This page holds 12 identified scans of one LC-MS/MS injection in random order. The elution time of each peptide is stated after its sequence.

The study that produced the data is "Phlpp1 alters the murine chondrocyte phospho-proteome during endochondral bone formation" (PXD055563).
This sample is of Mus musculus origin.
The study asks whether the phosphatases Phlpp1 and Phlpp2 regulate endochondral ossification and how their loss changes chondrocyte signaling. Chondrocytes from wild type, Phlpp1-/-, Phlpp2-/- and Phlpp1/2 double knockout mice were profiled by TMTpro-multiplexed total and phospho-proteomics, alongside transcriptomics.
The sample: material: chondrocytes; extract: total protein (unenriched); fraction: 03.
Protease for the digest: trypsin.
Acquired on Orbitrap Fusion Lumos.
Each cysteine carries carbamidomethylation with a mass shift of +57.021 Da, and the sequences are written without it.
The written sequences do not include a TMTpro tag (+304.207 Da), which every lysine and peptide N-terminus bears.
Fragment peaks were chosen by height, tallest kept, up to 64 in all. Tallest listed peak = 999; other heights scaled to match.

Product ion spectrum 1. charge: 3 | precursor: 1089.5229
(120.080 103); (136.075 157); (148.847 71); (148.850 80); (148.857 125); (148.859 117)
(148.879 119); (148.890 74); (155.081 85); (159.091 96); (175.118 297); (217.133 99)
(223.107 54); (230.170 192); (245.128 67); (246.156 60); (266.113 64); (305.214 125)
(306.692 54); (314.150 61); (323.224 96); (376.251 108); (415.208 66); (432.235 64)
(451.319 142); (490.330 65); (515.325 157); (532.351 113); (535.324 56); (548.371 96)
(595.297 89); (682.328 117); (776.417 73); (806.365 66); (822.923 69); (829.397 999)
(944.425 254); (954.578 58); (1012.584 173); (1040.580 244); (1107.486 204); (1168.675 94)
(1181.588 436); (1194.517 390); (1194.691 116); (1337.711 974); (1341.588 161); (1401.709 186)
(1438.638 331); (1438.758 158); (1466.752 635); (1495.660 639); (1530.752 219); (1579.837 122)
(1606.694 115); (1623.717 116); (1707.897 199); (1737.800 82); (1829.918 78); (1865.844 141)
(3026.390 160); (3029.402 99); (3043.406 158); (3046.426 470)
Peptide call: ARPPGQEM[Oxidation]VDELQGPFSYDFSYWAR
Est. probability: 99%
Peak assignments: y1 (175.118); y2 (246.156); y3 (432.235); y4 (595.297); y5 (682.328); y6 (829.397); y7 (944.425); y8 (1107.486); y9 (1194.517); y10 (1341.588); y11 (1438.638); y12 (1495.660); y13 (1623.717); y15 (1865.844); b1 (376.251); b2 (532.351); b7 (1040.580); b10 (1401.709); b11 (1530.752); y13-17 (1606.694); b2-17 (515.325); b3-17^2 (306.692); b10-64 (1337.711); b11-64 (1466.752); b12-64 (1579.837); b13-64 (1707.897); a7 (1012.584); int. PG (155.081); int. PF-28 (217.133); int. PF (245.128); imm. F (120.080); imm. Y (136.075); imm. W (159.091); cleaved tag (305.214)
tR = 106.2 min

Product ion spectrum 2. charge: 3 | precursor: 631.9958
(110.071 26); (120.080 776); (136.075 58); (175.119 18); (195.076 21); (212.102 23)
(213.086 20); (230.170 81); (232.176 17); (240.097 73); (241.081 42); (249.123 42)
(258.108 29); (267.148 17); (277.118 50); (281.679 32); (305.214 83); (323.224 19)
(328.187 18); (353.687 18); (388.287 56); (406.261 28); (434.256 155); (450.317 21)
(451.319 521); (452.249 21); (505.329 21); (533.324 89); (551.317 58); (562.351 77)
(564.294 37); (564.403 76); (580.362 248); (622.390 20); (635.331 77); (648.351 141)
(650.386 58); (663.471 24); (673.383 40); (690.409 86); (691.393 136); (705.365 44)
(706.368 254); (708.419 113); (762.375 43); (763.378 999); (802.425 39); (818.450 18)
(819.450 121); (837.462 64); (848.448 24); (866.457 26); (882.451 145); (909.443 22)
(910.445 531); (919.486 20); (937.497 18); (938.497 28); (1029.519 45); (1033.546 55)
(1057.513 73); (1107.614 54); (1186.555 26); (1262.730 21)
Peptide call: EVDDFFEQEK
Est. probability: 99%
Peak assignments: y1 (451.319); y2 (580.362); y3 (708.419); y4 (837.462); b1 (434.256); b2 (533.324); b3 (648.351); b4 (763.378); b5 (910.445); b6 (1057.513); b7 (1186.555); y2-18 (562.351); y2-18^2 (281.679); y3-18 (690.409); y3-17 (691.393); y4-18 (819.450); a1 (406.261); a2 (505.329); a5 (882.451); a6 (1029.519); int. EQ-18 (240.097); int. FE-28 (249.123); int. EQ (258.108); int. FE (277.118); imm. F (120.080); cleaved tag (305.214)
tR = 89.4 min

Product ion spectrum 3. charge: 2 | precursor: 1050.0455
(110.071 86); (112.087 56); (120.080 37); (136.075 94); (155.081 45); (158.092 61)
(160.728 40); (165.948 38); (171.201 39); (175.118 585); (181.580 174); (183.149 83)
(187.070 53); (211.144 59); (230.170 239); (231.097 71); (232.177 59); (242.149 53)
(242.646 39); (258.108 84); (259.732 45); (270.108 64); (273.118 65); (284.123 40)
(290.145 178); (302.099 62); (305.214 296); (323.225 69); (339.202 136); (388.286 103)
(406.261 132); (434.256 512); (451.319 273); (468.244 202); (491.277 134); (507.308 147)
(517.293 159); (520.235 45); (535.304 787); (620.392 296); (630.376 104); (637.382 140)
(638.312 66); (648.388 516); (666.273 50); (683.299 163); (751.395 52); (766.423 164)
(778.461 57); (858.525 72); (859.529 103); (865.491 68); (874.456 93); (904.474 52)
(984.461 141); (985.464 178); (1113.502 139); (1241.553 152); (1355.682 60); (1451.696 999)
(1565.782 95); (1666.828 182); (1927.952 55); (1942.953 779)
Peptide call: ETIPLQESTLYTEDR
Est. probability: 99%
Peak assignments: y1 (175.118); y2 (290.145); y4 (520.235); y5 (683.299); y8 (984.461); y9 (1113.502); y10 (1241.553); y12 (1451.696); b1 (434.256); b2 (535.304); b3 (648.388); b5 (858.525); y1-17 (158.092); y2-17 (273.118); y5-17 (666.273); b2-18 (517.293); b3-18 (630.376); a1 (406.261); a2 (507.308); a3 (620.392); int. IP-28 (183.149); int. IP (211.144); int. TE (231.097); int. LQ (242.149); int. QE (258.108); int. PLQ (339.202); int. PLQE (468.244); imm. R-17 (112.087); imm. Y (136.075); cleaved tag (305.214)
tR = 82.2 min

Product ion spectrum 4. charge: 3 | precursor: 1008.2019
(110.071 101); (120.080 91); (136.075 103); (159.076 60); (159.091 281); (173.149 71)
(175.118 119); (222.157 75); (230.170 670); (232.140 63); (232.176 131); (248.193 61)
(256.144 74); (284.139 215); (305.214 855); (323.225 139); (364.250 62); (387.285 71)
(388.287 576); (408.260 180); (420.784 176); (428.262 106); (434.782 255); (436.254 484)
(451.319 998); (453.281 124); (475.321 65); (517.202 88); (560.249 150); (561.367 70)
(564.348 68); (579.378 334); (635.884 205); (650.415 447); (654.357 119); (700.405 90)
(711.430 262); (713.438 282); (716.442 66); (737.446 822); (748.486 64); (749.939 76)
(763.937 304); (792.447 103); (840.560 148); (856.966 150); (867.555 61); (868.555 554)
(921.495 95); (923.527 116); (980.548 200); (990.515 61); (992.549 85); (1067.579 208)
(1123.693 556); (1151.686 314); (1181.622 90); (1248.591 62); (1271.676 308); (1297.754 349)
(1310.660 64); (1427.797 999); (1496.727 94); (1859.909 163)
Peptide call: MKPWFEVGEENSGWSAQK
Est. probability: 99%
Peak assignments: y1 (451.319); y2 (579.378); y3 (650.415); y4 (737.446); y5 (923.527); y6 (980.548); y7 (1067.579); y8 (1181.622); y9 (1310.660); y11 (1496.727); b1 (436.254); b2 (868.555); b2^2 (434.782); b4 (1151.686); b6 (1427.797); b7^2 (763.937); b8^2 (792.447); b9^2 (856.966); b10^2 (921.495); y2-18 (561.367); a1 (408.260); a2 (840.560); a4 (1123.693); int. SA (159.076); int. PW-28 (256.144); int. PW (284.139); int. PWFE (560.249); int. KPW (716.442); imm. F (120.080); imm. W (159.091); cleaved tag (305.214)
tR = 97.6 min

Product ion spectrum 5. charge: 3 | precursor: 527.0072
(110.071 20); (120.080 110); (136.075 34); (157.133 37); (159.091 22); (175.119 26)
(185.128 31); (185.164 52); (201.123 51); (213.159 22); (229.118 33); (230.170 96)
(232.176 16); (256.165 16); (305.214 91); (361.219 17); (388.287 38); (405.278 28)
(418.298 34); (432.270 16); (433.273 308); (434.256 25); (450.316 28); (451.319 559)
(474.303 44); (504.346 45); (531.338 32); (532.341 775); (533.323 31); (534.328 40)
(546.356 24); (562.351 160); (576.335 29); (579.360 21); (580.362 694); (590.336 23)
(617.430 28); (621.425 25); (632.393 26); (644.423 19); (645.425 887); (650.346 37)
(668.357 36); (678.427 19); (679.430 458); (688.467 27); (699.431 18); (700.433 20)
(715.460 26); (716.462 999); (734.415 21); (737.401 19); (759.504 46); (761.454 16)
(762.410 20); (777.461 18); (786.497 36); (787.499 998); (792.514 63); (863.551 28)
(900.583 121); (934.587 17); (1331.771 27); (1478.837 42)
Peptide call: QVLAAIVEK
Est. probability: 99%
Peak assignments: y1 (451.319); y2 (580.362); y3 (679.430); y4 (792.514); y5 (863.551); y6 (934.587); b1 (433.273); b2 (532.341); b3 (645.425); b4 (716.462); b5 (787.499); b6 (900.583); y2-18 (562.351); b4-17 (699.431); a1 (405.278); a2 (504.346); a3 (617.430); a4 (688.467); a5 (759.504); int. LA-28 (157.133); int. LA (185.128); int. VL-28 (185.164); int. VE-28 (201.123); int. VL (213.159); int. VE (229.118); int. LAA (256.165); cleaved tag (305.214)
tR = 97.8 min

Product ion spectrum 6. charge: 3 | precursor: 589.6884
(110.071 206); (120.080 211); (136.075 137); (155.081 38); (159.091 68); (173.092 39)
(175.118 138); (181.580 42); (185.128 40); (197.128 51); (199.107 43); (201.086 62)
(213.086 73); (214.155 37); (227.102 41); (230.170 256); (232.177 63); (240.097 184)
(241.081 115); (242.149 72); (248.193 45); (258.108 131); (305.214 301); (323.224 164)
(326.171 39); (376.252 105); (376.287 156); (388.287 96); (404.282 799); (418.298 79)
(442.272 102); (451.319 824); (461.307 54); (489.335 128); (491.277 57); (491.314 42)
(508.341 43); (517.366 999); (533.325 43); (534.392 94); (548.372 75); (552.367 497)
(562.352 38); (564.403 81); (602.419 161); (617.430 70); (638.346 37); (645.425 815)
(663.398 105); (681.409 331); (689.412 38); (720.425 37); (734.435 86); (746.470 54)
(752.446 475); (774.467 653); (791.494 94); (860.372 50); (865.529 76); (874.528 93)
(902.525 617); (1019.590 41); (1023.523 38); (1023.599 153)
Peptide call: VLQEQIAETK
Est. probability: 99%
Peak assignments: y1 (451.319); y2 (552.367); y3 (681.409); y4 (752.446); y5 (865.529); b1 (404.282); b2 (517.366); b3 (645.425); b4 (774.467); b5 (902.525); y3-18 (663.398); y4-18 (734.435); a1 (376.287); a3 (617.430); a4 (746.470); a5 (874.528); int. AE-28 (173.092); int. IA (185.128); int. AE (201.086); int. LQ-28 (214.155); int. QE-18 (240.097); int. LQ (242.149); int. QE (258.108); cleaved tag (305.214)
tR = 76.0 min

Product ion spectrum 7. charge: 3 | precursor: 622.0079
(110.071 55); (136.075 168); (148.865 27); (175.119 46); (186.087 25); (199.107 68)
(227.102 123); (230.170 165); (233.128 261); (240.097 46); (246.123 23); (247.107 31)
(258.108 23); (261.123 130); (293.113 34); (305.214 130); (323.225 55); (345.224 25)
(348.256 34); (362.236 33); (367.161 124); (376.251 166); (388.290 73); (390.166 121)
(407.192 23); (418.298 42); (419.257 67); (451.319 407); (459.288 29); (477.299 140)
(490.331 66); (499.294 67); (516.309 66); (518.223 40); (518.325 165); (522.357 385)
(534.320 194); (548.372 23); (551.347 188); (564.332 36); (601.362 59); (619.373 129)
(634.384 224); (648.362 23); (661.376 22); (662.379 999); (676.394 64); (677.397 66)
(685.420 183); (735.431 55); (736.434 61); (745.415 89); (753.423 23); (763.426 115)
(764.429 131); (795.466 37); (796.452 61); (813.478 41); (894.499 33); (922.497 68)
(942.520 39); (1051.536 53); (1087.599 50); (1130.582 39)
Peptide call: ATGQPYEQYAK
Est. probability: 99%
Peak assignments: y1 (451.319); y2 (522.357); y3 (685.420); y4 (813.478); y5 (942.520); b1 (376.251); b2 (477.299); b3 (534.320); b4 (662.379); b6 (922.497); b7 (1051.536); y4-18 (795.466); y4-17 (796.452); b2-18 (459.288); b3-18 (516.309); a1 (348.256); a4 (634.384); a6 (894.499); int. GQ (186.087); int. PY-28 (233.128); int. EQ-18 (240.097); int. EQ (258.108); int. PY (261.123); int. YE (293.113); int. PYE (390.166); int. QPYE (518.223); imm. Y (136.075); cleaved tag (305.214)
tR = 58.9 min

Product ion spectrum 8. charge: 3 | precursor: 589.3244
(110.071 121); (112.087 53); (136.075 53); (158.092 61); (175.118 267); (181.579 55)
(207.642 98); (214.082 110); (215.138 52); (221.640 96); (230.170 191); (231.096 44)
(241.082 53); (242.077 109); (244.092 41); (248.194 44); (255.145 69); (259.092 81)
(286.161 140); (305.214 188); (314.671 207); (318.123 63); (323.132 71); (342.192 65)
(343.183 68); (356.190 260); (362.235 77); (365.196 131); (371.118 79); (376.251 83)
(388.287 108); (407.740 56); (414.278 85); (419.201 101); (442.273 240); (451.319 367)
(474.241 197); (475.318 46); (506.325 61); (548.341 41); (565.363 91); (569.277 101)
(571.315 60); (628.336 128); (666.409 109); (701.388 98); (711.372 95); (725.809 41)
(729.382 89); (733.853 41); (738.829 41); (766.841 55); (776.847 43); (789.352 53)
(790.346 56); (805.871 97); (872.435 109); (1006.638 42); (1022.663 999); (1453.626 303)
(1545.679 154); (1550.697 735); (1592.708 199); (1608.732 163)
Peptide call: HEGTIEESQK
Est. probability: 98%
Peak assignments: y1 (451.319); y3 (666.409); b1 (442.273); b1^2 (221.640); b2 (571.315); b2^2 (286.161); b3 (628.336); b3^2 (314.671); b4 (729.382); b4^2 (365.196); b4-18 (711.372); b4-18^2 (356.190); a1 (414.278); a4 (701.388); imm. H (110.071); cleaved tag (305.214)
tR = 36.2 min

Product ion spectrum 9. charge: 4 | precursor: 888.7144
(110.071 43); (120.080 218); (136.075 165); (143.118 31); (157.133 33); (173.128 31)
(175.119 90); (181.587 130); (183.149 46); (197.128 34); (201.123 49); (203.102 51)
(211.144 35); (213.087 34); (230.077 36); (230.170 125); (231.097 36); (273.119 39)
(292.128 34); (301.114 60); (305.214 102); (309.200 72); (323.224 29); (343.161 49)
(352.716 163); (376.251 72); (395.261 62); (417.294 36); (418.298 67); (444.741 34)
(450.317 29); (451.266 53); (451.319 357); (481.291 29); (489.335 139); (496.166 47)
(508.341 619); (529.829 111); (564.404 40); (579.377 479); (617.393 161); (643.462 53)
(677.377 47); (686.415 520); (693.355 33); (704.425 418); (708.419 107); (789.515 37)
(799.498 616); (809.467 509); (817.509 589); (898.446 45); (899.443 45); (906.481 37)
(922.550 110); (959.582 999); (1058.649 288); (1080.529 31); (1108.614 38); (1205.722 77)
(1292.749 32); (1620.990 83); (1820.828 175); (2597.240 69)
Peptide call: ALQSLAAVFSSSGYQGETDLNDAITEAGK
Est. probability: 99%
Peak assignments: y1 (451.319); y2 (508.341); y3 (579.377); y4 (708.419); y5 (809.467); y6 (922.550); y8 (1108.614); b1 (376.251); b2 (489.335); b3 (617.393); b4 (704.425); b5 (817.509); b7 (959.582); b8 (1058.649); b9 (1205.722); b10 (1292.749); b4-18 (686.415); b5-18 (799.498); a5 (789.515); int. SL-28 (173.128); int. SL (201.123); int. ET-28 (203.102); int. ET-18 (213.087); int. ND (230.077); int. ET (231.097); int. YQ (292.128); int. NDA (301.114); int. DLN (343.161); imm. F (120.080); imm. Y (136.075); cleaved tag (305.214)
tR = 125.1 min

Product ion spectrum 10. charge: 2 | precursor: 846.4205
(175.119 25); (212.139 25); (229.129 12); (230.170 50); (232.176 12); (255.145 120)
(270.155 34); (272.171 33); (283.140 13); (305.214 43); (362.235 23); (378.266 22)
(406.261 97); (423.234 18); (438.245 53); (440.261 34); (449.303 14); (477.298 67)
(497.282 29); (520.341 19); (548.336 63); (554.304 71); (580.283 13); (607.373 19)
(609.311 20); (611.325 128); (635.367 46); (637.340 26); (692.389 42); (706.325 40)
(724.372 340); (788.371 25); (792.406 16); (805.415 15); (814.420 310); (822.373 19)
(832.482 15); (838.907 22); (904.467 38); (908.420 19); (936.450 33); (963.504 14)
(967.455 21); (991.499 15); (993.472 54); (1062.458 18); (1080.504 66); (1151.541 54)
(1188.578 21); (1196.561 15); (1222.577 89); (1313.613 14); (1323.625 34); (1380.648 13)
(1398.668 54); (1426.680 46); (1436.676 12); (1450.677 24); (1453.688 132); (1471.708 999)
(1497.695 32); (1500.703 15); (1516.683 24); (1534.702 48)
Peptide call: TAASGPDSM[Oxidation]GGPAPR
Est. probability: 99%
Peak assignments: y1 (175.119); y2 (272.171); y4 (440.261); y5 (497.282); y6 (554.304); y8 (788.371); b1 (406.261); b2 (477.298); b3 (548.336); b4 (635.367); b5 (692.389); b7 (904.467); b8 (991.499); y2-17 (255.145); y4-17 (423.234); y7-64 (637.340); y8-64 (724.372); y10-64 (936.450); y11-64 (993.472); y12-64 (1080.504); y13-64 (1151.541); y14-64 (1222.577); b11-64 (1188.578); a1 (378.266); a2 (449.303); a3 (520.341); a4 (607.373); a8 (963.504); precursor-64^2 (814.420); int. GGPA (283.140); cleaved tag (305.214)
tR = 32.4 min

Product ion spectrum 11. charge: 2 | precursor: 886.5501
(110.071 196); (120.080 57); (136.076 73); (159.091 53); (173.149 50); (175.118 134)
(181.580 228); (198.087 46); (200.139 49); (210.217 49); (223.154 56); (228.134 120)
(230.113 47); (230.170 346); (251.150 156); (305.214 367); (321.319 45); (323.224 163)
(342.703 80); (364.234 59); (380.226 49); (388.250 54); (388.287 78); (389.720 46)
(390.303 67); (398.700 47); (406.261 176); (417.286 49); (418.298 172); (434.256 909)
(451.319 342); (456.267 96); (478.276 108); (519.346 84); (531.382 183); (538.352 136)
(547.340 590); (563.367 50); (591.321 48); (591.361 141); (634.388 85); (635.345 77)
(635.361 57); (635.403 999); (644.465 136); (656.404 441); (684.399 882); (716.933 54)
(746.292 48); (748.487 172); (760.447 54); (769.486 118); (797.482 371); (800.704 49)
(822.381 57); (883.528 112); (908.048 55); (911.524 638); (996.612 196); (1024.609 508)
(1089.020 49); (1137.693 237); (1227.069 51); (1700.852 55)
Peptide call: ELHINLIPSK
Est. probability: 99%
Peak assignments: y1 (451.319); y2 (538.352); y3 (635.403); y4 (748.487); b1 (434.256); b2 (547.340); b3 (684.399); b4 (797.482); b5 (911.524); b5^2 (456.267); b6 (1024.609); b7 (1137.693); a1 (406.261); a2 (519.346); a3 (656.404); a4 (769.486); a5 (883.528); a6 (996.612); int. IN-28 (200.139); int. LH-28 (223.154); int. IN (228.134); int. LH (251.150); int. LHI (364.234); int. LHIN (478.276); imm. H (110.071); cleaved tag (305.214)
tR = 90.6 min

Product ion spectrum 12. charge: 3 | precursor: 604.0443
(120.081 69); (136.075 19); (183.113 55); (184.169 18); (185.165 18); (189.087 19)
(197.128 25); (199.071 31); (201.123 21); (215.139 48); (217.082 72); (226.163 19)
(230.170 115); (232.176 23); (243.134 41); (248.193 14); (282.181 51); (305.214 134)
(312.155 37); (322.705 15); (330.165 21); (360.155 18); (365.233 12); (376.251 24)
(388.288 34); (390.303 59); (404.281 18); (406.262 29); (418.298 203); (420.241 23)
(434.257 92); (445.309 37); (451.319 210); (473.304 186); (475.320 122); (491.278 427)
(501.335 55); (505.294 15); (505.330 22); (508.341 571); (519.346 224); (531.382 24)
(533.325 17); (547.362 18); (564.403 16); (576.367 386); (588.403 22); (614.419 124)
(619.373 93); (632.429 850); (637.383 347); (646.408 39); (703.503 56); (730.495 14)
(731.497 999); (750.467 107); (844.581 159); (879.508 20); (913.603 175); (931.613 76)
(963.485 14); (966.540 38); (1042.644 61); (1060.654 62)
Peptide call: LTLVISELEGK
Est. probability: 99%
Peak assignments: y1 (451.319); y1^2 (226.163); y2 (508.341); y3 (637.383); y4 (750.467); y5 (879.508); y6 (966.540); b1 (418.298); b2 (519.346); b3 (632.429); b4 (731.497); b5 (844.581); b6 (931.613); b7 (1060.654); y3-18 (619.373); b2-18 (501.335); b3-18 (614.419); b6-18 (913.603); b7-18 (1042.644); a1 (390.303); a4 (703.503); int. IS-18 (183.113); int. SE-28 (189.087); int. TL-18 (197.128); int. SE-18 (199.071); int. IS (201.123); int. TL (215.139); int. SE (217.082); int. EL (243.134); int. ISE-18 (312.155); int. ISE (330.165); cleaved tag (305.214)
tR = 123.8 min